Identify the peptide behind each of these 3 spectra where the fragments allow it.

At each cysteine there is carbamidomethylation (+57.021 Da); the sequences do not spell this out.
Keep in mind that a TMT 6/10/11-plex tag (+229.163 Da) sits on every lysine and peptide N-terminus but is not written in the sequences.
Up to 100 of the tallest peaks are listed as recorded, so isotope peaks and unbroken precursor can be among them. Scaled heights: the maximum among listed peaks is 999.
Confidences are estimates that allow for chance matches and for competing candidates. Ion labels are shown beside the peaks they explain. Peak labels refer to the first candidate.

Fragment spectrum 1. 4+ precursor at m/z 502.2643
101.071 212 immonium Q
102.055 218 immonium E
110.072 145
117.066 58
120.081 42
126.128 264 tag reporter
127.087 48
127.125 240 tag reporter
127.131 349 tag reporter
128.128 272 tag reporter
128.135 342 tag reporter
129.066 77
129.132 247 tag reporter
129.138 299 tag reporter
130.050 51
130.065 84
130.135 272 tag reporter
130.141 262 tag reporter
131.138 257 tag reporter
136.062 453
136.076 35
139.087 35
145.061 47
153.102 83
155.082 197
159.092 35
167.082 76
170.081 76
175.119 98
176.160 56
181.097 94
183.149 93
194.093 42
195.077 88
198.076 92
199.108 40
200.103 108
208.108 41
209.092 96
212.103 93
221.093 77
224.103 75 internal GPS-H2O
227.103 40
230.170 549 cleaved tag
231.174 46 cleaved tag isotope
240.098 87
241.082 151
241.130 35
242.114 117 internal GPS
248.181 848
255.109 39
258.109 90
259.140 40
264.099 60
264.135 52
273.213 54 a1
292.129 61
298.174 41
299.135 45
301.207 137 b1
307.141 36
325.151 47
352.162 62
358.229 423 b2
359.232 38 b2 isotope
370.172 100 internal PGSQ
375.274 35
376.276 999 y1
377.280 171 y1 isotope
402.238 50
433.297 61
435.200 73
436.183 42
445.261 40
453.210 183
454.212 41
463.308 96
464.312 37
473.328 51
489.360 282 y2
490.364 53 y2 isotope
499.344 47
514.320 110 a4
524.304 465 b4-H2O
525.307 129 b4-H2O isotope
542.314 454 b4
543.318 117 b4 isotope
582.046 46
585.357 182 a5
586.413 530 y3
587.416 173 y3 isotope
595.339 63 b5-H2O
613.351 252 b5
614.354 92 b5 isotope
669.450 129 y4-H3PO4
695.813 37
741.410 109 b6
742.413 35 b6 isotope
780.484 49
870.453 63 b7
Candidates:
* AGPSAQEPGSQT(+79.97)PLK [95%]

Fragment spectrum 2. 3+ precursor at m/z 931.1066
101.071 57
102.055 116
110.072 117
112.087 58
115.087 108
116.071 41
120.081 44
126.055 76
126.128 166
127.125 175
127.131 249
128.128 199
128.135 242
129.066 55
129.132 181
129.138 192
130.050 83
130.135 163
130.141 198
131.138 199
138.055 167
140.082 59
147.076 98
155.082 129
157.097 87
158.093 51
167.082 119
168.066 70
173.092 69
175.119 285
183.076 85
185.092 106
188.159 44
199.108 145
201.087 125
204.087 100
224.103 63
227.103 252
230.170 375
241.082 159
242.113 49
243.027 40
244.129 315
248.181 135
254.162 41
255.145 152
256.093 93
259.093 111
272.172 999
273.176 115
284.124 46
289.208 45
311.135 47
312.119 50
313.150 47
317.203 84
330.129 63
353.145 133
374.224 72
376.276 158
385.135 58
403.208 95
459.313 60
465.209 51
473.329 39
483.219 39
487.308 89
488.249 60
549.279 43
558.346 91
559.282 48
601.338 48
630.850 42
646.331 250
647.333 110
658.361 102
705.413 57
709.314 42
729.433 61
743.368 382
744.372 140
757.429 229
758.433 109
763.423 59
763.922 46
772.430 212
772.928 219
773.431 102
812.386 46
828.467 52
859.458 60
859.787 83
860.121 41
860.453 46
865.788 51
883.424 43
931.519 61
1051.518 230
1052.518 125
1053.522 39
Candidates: no peptide assigned

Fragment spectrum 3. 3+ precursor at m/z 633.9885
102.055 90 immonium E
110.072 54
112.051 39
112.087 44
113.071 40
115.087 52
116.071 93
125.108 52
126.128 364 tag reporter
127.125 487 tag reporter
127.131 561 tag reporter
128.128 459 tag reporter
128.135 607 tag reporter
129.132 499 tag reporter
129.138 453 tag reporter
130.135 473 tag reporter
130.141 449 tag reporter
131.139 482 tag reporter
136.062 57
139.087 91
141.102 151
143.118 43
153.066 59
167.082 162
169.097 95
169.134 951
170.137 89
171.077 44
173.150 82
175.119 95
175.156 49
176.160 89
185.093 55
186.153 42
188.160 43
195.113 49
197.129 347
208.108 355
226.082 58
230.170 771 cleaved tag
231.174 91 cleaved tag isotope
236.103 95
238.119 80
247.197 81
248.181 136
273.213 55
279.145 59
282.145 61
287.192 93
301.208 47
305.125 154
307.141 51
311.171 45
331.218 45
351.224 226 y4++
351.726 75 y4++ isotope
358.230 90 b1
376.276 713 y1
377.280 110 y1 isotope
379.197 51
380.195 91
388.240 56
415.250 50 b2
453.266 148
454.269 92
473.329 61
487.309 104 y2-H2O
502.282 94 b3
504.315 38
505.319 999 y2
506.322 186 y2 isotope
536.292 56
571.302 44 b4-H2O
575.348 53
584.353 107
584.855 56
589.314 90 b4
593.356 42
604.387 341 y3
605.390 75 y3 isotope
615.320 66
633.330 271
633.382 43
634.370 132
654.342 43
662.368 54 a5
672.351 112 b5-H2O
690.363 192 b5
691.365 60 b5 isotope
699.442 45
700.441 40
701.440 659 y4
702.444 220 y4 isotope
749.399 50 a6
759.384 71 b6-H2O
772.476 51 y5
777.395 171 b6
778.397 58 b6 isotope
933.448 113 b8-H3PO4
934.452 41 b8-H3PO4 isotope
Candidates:
* QGSSTSSS(+79.97)PAPVEK [80%]
* QGSSTSS(+79.97)SPAPVEK [15%]
The doubt is over which residue is modified.

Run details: The sample was sourced from Homo sapiens. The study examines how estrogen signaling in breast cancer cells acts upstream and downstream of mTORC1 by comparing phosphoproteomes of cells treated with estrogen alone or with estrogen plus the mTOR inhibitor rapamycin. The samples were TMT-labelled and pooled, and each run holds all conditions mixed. Cells digested with trypsin, TMT-labelled, phosphopeptide-enriched and fractionated; LC-MS/MS on a Q Exactive. The peptides were measured on Q Exactive.